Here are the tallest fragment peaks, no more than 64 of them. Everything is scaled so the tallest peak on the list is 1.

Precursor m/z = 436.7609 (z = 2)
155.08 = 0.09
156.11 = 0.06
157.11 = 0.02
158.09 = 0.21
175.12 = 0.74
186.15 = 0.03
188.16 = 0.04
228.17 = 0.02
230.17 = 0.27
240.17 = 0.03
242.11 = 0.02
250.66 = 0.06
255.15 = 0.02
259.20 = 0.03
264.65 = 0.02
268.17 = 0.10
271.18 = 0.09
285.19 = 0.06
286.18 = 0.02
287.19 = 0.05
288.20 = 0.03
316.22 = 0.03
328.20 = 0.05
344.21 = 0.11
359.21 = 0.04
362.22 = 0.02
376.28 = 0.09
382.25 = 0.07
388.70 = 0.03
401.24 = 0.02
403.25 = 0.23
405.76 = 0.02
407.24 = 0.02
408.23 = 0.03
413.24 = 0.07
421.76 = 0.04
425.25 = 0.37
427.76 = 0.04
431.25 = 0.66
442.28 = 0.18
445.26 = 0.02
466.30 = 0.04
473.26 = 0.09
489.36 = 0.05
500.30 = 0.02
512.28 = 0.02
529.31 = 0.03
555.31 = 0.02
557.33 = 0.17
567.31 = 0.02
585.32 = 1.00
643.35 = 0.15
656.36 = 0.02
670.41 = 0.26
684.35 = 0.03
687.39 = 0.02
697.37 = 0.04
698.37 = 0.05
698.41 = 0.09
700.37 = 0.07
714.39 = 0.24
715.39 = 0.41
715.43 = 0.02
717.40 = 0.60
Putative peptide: [+229.1629]-GGSPGLR - 95%
Theoretical neutral mass: 871.5079 Da; Precursor error: -0.7 ppm; Explained intensity: 65%; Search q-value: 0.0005; Species: Drosophila melanogaster; Stretches of unproven order: P4-G5
Annotation:
155.08 = 0.09 [PG internal]
156.11 = 0.06 [n/a]
157.11 = 0.02 [y1-H2O+]
158.09 = 0.21 [y1-NH3+]
175.12 = 0.74 [y1+]
186.15 = 0.03 [n/a]
188.16 = 0.04 [n/a]
228.17 = 0.02 [n/a]
230.17 = 0.27 [intact tag]
240.17 = 0.03 [n/a]
242.11 = 0.02 [GSP internal]
250.66 = 0.06 [n/a]
255.15 = 0.02 [n/a]
259.20 = 0.03 [a1+]
264.65 = 0.02 [n/a]
268.17 = 0.10 [PGL internal]
271.18 = 0.09 [y2-NH3+]
285.19 = 0.06 [n/a]
286.18 = 0.02 [n/a]
287.19 = 0.05 [b1+]
288.20 = 0.03 [y2+]
316.22 = 0.03 [a2+]
328.20 = 0.05 [y3-NH3+]
344.21 = 0.11 [b2+]
359.21 = 0.04 [n/a]
362.22 = 0.02 [n/a]
376.28 = 0.09 [n/a]
382.25 = 0.07 [n/a]
388.70 = 0.03 [n/a]
401.24 = 0.02 [n/a]
403.25 = 0.23 [a3+]
405.76 = 0.02 [n/a]
407.24 = 0.02 [n/a]
408.23 = 0.03 [n/a]
413.24 = 0.07 [b3-H2O+]
421.76 = 0.04 [n/a]
425.25 = 0.37 [y4-NH3+]
427.76 = 0.04 [precursor-H2O++]
431.25 = 0.66 [b3+]
442.28 = 0.18 [y4+]
445.26 = 0.02 [n/a]
466.30 = 0.04 [n/a]
473.26 = 0.09 [n/a]
489.36 = 0.05 [n/a]
500.30 = 0.02 [n/a]
512.28 = 0.02 [y5-NH3+]
529.31 = 0.03 [y5+]
555.31 = 0.02 [n/a]
557.33 = 0.17 [a5+]
567.31 = 0.02 [b5-H2O+]
585.32 = 1.00 [b5+]
643.35 = 0.15 [n/a]
656.36 = 0.02 [n/a]
670.41 = 0.26 [a6+]
684.35 = 0.03 [n/a]
687.39 = 0.02 [n/a]
697.37 = 0.04 [n/a]
698.37 = 0.05 [n/a]
698.41 = 0.09 [b6+]
700.37 = 0.07 [n/a]
714.39 = 0.24 [n/a]
715.39 = 0.41 [n/a]
715.43 = 0.02 [n/a]
717.40 = 0.60 [n/a]

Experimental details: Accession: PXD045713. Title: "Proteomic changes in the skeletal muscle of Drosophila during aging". The sample was prepared from Drosophila melanogaster. Conditions of this sample: run type: fraction series; strain: w1118; material: thorax (skeletal muscle), male; mixed conditions: age 1 week and 8 weeks; fraction: 10. Peptides were generated by digestion with trypsin. Acquisition: HCD on Orbitrap Fusion.